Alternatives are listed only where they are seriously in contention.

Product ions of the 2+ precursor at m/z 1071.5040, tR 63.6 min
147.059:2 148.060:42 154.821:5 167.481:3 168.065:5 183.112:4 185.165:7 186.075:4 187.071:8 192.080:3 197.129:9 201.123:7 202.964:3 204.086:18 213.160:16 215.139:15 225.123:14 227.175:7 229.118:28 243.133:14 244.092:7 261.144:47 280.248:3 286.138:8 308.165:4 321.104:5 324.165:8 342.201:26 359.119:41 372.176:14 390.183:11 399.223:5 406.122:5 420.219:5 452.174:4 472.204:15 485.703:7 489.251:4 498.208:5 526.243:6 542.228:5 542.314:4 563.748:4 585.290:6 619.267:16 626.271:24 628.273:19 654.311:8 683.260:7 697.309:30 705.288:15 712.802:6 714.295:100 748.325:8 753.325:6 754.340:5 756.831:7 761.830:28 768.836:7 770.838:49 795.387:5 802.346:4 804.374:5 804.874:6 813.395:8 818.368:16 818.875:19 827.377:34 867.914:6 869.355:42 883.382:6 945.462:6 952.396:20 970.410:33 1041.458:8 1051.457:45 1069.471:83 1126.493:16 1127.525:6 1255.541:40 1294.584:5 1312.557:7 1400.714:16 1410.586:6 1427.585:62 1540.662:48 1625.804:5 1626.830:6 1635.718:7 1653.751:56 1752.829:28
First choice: SVHC(+71.04)QAGDTVGEGDLLVELE (secure)
Chemical formula: C89H144N24O35S | Theoretical neutral mass: 2140.9947 Da | Cleavages seen: 17 of 19 | Source protein: Propionyl-CoA carboxylase alpha chain, mitochondrial (PCCA, P05165) | Protein positions: 709-728 | Taxon: Homo sapiens | Measured neutral mass: 2140.993 Da
Explained peaks: 148.060 y1; 261.144 y2; 390.183 y3; 489.251 y4; 324.165 b3; 498.208 b4; 626.271 b5; 697.309 b6; 754.340 b7; 869.355 b8; 970.410 b9; 1069.471 b10; 1126.493 b11; 563.748 b11^2+; 1255.541 b12; 628.273 b12^2+; 1312.557 b13; 1427.585 b14; 714.295 b14^2+; 1540.662 b15; 770.838 b15^2+; 1653.751 b16; 827.377 b16^2+; 1752.829 b17; 243.133 y2-H2O; 372.176 y3-H2O; 952.396 b9-H2O; 1051.457 b10-H2O; 619.267 b12-H2O^2+; 705.288 b14-H2O^2+; 761.830 b15-H2O^2+; 818.368 b16-H2O^2+; 818.875 b16-NH3^2+; 867.914 b17-H2O^2+; 183.112 internal-TV-H2O; 185.165 internal-LV-CO; 187.071 internal-GE; 201.123 internal-TV; 213.160 internal-LV; 227.175 internal-LL; 229.118 internal-DL; 244.092 internal-AGD; 286.138 internal-VGE; 342.201 internal-DLL; 359.119 internal-GEGD; 399.223 internal-GDLL

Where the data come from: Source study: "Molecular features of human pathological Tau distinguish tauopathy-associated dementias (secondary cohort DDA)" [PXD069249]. The sample derives from Homo sapiens. Sample conditions: material: brain tissue, Brodmann area 39; extract: sarkosyl-insoluble fraction; clinical group: progressive supranuclear palsy. Enzyme used for proteolysis: trypsin. MS/MS on Q Exactive HF, fragmentation by HCD.